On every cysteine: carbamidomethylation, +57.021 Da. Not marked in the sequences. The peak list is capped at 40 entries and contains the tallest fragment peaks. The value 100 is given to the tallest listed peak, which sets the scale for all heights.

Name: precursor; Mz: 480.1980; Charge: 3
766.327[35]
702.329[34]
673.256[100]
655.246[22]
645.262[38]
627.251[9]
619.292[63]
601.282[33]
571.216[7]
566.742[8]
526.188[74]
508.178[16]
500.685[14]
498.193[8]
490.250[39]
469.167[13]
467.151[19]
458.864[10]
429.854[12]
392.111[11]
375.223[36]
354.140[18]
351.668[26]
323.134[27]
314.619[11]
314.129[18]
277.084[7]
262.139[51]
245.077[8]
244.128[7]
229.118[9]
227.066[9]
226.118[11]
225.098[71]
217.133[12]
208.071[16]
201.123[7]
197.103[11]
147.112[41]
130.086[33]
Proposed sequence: SHEN(+0.98)GFM(+15.99)EDLDK
Probability correct: 99%
Other candidates: nothing close
Matched intensity: 81%
Bonds covered: 10 of 11
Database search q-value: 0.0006
Protein: Glutamate receptor ionotropic, NMDA 1 (Grin1, P35438)
Assigned peaks:
- y1-NH3, 130.09
- y1, 147.11
- a2, 197.10
- DL-CO internal, 201.12
- b2, 225.10
- EN(+0.98)-H2O internal, 227.07
- DL internal, 229.12
- y2-H2O, 244.13
- EN(+0.98) internal, 245.08
- y2, 262.14
- M(+15.99)E internal, 277.08
- b3, 354.14
- y3, 375.22
- M(+15.99)ED internal, 392.11
- precursor-CH4SO^3, 458.86
- b4, 469.17
- y4, 490.25
- a5, 498.19
- b5-H2O, 508.18
- b5, 526.19
- y5-H2O, 601.28
- y5, 619.29
- a6, 645.26
- b6-H2O, 655.25
- b6, 673.26
- y6-CH4SO, 702.33
- y6, 766.33

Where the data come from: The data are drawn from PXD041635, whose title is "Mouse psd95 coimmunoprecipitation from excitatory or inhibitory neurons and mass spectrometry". The sample was taken from Mus musculus. Conditions of this sample: genotype: PSD95-GFP knock-in, Cre in CaMKII excitatory neurons; neuron type: excitatory; extract: GFP nanobody pull-down of PSD95 complexes. Digested with trypsin. The measurements used LTQ as the mass spectrometer and HCD for fragmentation.